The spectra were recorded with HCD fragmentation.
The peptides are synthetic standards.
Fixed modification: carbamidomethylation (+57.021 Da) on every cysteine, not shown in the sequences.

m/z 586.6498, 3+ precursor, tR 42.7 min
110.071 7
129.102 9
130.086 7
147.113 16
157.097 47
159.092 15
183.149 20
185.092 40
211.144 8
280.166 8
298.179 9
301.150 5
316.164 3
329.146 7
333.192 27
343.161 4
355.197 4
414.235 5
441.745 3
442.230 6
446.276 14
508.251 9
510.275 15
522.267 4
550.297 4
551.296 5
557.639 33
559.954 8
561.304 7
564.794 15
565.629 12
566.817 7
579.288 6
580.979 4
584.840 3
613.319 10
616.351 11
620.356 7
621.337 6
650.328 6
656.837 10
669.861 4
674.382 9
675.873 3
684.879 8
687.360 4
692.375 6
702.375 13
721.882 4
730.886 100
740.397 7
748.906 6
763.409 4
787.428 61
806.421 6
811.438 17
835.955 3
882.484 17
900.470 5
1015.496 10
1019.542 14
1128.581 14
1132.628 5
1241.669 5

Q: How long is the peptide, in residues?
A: Residues: 16.

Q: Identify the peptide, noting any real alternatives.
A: SPLGGDVLHAHLDIWK
Confidence in the match: very strong

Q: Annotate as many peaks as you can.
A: 110.071 imm H | 129.102 y1-H2O | 130.086 y1-NH3 | 147.113 y1 | 157.097 a2 | 159.092 imm W | 183.149 int PL-CO | 185.092 b2 | 211.144 int PL | 280.166 b3-H2O | 298.179 b3 | 316.164 y2-NH3 | 329.146 int GGDV | 333.192 y2 | 343.161 int LGGD | 355.197 b4 | 441.745 y7++ | 446.276 y3 | 510.275 y8++ | 557.639 y15+++ | 561.304 y4 | 566.817 y9++ | 580.979 prec-NH3+++ | 616.351 y10++ | 656.837 b13++ | 674.382 y5 | 702.375 y12++ | 721.882 y13-H2O++ | 730.886 y13++ | 787.428 y14++ | 806.421 b15++ | 835.955 y15++ | 882.484 y7 | 1019.542 y8 | 1132.628 y9